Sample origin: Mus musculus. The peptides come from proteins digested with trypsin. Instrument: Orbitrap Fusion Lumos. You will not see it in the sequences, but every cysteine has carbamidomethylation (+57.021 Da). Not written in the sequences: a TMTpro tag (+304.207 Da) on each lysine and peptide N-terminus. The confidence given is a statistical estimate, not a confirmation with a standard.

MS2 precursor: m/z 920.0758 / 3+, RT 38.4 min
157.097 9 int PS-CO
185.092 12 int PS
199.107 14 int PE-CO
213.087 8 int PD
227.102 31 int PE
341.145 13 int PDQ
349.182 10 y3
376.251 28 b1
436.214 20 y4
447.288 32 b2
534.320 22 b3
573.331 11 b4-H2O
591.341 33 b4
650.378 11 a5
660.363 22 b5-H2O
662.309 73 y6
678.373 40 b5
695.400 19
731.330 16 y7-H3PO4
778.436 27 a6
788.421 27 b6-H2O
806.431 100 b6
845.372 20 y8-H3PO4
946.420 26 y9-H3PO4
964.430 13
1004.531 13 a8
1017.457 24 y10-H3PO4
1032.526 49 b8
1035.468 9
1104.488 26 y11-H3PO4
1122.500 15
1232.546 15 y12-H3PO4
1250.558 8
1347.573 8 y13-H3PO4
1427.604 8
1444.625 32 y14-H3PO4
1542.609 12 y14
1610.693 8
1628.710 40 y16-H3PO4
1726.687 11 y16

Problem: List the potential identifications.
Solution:
1. AASGSQPEPSPDQSATNS(ph)PESSSR: probable, 95%

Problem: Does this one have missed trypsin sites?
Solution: It has none.

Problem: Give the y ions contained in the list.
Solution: y3, y4, y6, y14 and y16.

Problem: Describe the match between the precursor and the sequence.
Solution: From the calculated m/z, 920.0757, an error of +0.2 ppm follows.

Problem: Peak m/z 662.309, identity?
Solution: m/z: 662.309 | Ion: y6 | Description: the last 6 residues (PESSSR), charge 1+